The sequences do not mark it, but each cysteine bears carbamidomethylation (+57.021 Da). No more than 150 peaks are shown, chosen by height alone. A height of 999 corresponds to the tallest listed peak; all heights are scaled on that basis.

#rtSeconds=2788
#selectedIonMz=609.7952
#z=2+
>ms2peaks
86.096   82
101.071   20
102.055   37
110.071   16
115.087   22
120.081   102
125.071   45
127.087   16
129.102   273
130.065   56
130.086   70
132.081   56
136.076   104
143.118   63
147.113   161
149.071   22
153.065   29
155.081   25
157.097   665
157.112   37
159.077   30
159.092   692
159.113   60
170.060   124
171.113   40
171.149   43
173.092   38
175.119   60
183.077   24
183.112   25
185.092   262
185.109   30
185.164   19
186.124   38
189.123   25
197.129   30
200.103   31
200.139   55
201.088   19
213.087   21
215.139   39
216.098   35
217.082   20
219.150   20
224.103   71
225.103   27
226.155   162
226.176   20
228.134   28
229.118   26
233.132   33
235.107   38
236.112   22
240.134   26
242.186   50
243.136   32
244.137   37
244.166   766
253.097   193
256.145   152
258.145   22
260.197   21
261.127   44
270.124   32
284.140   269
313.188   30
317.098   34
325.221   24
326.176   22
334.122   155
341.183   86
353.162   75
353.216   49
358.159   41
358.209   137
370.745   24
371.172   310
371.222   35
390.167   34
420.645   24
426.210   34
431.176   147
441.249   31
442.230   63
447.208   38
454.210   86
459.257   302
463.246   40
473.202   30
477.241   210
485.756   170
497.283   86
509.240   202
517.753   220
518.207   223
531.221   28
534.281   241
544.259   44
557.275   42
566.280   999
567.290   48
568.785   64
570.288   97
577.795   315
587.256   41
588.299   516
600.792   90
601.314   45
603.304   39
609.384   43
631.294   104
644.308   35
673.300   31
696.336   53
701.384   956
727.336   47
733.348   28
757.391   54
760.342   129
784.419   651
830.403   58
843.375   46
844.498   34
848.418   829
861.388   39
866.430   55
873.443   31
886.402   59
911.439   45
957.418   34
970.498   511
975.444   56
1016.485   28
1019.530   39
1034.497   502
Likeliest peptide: SPWM(+15.99)IETNPK
Assignment confidence: 0.99
Lower-ranked matches: -
Precursor mass error: +0.6 ppm | Intensity explained: 78% | Bond coverage: 9 of 9 | From protein: Saccharopine dehydrogenase NADP binding domain-containing protein (KIW84_074118, A0A9D4VRV3) | Position in protein: 438-447 | Organism: Pisum sativum | Precursor neutral mass: 1217.576 Da | Residues the ladder does not order: none
What each peak is:
| m/z | ion |
|---|---|
| 86.096 | immonium L/I |
| 102.055 | immonium E |
| 129.102 | y1-H2O |
| 130.086 | y1-NH3 |
| 147.113 | y1 |
| 157.097 | a2 |
| 159.092 | immonium W |
| 185.092 | b2 |
| 215.139 | internal IE-CO |
| 216.098 | internal TN |
| 226.155 | y2-H2O |
| 233.132 | internal M(+15.99)I-CO |
| 243.136 | internal IE |
| 244.166 | y2 |
| 256.145 | internal PW-CO |
| 261.127 | internal M(+15.99)I |
| 284.140 | internal PW |
| 334.122 | internal WM(+15.99) |
| 341.183 | y3-NH3 |
| 353.162 | b3-H2O |
| 358.209 | y3 |
| 371.172 | b3 |
| 390.167 | internal M(+15.99)IE |
| 431.176 | internal PWM(+15.99) |
| 441.249 | y4-H2O |
| 442.230 | y4-NH3 |
| 447.208 | internal WM(+15.99)I |
| 454.210 | b4-CH4SO |
| 459.257 | y4 |
| 485.756 | y8-CH4SO^2 |
| 509.240 | y8-NH3^2 |
| 517.753 | y8^2 |
| 518.207 | b4 |
| 534.281 | y9-CH4SO^2 |
| 544.259 | internal PWM(+15.99)I |
| 557.275 | y9-H2O^2 |
| 566.280 | y9^2 |
| 567.290 | b5-CH4SO |
| 570.288 | y5-H2O |
| 577.795 | precursor-CH4SO^2 |
| 588.299 | y5 |
| 600.792 | precursor-H2O^2 |
| 631.294 | b5 |
| 673.300 | internal PWM(+15.99)IE |
| 696.336 | b6-CH4SO |
| 701.384 | y6 |
| 760.342 | b6 |
| 784.419 | y7-CH4SO |
| 830.403 | y7-H2O |
| 843.375 | b7-H2O |
| 848.418 | y7 |
| 861.388 | b7 |
| 957.418 | b8-H2O |
| 970.498 | y8-CH4SO |
| 1016.485 | y8-H2O |
| 1034.497 | y8 |

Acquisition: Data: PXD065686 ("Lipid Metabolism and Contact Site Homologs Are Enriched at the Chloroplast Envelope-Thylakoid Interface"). The biological source of the sample is Lathyrus oleraceus. Recorded for this sample: material: chloroplast membrane fraction; extract: sucrose gradient membrane fraction, in-gel tryptic digest. Proteins were cut into peptides with trypsin. The data come from Orbitrap Eclipse.